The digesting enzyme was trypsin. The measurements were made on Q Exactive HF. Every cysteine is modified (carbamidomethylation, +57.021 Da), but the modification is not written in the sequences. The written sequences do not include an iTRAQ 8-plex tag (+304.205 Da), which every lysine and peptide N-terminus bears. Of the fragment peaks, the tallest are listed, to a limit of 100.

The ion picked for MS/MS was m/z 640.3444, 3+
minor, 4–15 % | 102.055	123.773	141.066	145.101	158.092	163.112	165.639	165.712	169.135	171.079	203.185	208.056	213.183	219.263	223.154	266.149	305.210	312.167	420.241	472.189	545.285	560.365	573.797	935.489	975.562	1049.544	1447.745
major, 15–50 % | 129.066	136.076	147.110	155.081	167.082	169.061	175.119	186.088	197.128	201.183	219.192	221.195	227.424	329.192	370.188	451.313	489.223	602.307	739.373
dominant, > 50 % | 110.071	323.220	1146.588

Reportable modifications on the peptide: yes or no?
No modifications to list.

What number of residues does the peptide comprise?
Length: 16 residues.

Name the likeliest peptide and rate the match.
GQPSVPGGPVHLCPGR (prob. 0.99)

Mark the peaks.
110.071  Imm-H
158.092  y1-NH3+
175.119  y1+
312.167  y3-NH3+
329.192  y3+
370.188  y6++
489.223  y4+
545.285  int. PGGPVH
573.797  y11++
602.307  y5+
739.373  y6+
935.489  y8+
1049.544  y10+
1146.588  y11+